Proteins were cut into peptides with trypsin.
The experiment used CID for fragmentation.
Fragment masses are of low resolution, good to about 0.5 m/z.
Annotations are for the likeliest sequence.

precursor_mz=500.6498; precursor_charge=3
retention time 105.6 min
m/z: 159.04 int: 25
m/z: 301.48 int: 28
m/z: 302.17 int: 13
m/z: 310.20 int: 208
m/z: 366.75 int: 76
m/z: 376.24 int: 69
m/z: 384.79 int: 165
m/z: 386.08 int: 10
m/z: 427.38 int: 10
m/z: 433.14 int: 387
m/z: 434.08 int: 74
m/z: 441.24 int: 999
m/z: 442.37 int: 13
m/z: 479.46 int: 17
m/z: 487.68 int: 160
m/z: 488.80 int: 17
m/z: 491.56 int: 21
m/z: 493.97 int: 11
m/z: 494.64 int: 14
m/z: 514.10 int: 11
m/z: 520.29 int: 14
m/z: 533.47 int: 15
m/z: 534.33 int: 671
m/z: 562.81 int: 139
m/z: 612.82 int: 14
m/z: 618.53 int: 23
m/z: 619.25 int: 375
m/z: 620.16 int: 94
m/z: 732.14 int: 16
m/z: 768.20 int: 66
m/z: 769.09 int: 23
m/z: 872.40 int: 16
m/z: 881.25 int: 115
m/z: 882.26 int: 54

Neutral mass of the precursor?
1498.928 Da, found by subtracting 1.00728 from the m/z and multiplying the difference by 3.

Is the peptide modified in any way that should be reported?
Modified: yes (a TMT 6/10/11-plex tag on the N-terminus and a TMT 6/10/11-plex tag on K9).

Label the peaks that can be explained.
y_2 +GK(+229.16): 433.14
y_3 +W: 619.25
y_3++: 310.20
y_4++ +I: 366.75
y_6++ +QI: 487.68
b_5: 768.20
b_5++: 384.79
b_6 +I: 881.25
b_6++: 441.24
b_7++ +W: 534.33
b_8++ +G: 562.81
immonium W: 159.04
y_2 isotope: 434.08
y_3 isotope: 620.16
b_5 isotope: 769.09
b_6 isotope: 882.26

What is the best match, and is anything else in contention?
(+229.16)-VPTQIIWGK(+229.16)
P(correct): 99%
Close rivals: none

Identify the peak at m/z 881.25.
m/z 881.25 is due to b_6, that is, the first 6 residues (VPTQII), charge 1+.

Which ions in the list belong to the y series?
y2, y3, y4 and y6.